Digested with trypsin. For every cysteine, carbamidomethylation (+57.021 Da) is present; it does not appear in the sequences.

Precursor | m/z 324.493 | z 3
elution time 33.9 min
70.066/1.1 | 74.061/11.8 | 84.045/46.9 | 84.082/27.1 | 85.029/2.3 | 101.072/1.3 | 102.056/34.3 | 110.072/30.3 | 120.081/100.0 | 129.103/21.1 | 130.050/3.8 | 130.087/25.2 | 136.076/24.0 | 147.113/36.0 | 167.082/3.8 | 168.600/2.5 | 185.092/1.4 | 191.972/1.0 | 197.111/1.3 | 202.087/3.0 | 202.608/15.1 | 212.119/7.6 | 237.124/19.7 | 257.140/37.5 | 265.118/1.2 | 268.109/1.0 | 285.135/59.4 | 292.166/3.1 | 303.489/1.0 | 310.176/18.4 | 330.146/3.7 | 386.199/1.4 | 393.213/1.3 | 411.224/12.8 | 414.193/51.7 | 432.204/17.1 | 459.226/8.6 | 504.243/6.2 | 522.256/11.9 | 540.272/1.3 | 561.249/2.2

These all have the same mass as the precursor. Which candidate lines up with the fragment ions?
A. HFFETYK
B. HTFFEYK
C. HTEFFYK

A
Matching b and y ions: 8 for A, 3 for B and 3 for C.

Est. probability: 99%
Explained peaks: y(1)²⁺ = 74.061 | Imm-E-H2O = 84.045 | Imm-K-NH3 = 84.082 | Imm-E = 102.056 | Imm-H = 110.072 | Imm-F = 120.081 | y(1)-H2O = 129.103 | y(1)-NH3 = 130.087 | Imm-Y = 136.076 | y(1) = 147.113 | y(3)-H2O²⁺ = 197.111 | int. TY-CO = 237.124 | a(2) = 257.140 | int. TY = 265.118 | b(2) = 285.135 | y(2)-H2O = 292.166 | y(2) = 310.176 | y(3)-H2O = 393.213 | y(3) = 411.224 | b(3)-H2O = 414.193 | b(3) = 432.204 | y(4)-H2O = 522.256 | y(4) = 540.272 | b(4) = 561.249